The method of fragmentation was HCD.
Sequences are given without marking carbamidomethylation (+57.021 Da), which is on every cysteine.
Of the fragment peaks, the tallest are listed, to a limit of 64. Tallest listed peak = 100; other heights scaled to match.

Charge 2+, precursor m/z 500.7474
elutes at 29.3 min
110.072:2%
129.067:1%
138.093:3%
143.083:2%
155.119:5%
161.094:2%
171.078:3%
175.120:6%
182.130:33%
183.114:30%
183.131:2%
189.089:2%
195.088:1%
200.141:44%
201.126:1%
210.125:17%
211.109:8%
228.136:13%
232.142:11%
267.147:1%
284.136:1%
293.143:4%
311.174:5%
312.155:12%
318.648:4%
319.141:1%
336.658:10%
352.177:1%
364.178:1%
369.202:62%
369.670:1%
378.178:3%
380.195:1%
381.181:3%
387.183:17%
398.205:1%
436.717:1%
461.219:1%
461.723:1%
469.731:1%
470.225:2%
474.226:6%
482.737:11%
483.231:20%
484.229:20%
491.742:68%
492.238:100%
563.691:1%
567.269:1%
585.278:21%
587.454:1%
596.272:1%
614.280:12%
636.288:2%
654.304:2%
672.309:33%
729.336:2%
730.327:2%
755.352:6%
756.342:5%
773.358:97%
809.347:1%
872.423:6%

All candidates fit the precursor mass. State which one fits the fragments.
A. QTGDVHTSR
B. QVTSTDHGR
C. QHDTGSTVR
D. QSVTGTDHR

Option B. b and y ion matches: 3 for A, 13 for B, 3 for C and 5 for D.

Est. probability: 99%
Matched peaks: 175.120 -> y1+, 232.142 -> y2+, 369.202 -> y3+, 484.229 -> y4+, 585.278 -> y5+, 293.143 -> y5++, 672.309 -> y6+, 336.658 -> y6++, 773.358 -> y7+, 387.183 -> y7++, 872.423 -> y8+, 436.717 -> y8++, 228.136 -> b2+, 352.177 -> y3-NH3+, 567.269 -> y5-H2O+, 284.136 -> y5-H2O++, 654.304 -> y6-H2O+, 755.352 -> y7-H2O+, 378.178 -> y7-H2O++, 210.125 -> b2-H2O+, 211.109 -> b2-NH3+, 311.174 -> b3-H2O+, 312.155 -> b3-NH3+, 398.205 -> b4-H2O+, 614.280 -> b6-H2O+, 809.347 -> b8-NH3+, 200.141 -> a2+, 491.742 -> p-H2O++, 492.238 -> p-NH3++, 161.094 -> int TS-CO, 171.078 -> int TS-H2O, 183.114 -> int VT-H2O, 189.089 -> int TS, 195.088 -> int HG, 201.126 -> int VT, 110.072 -> imm(H)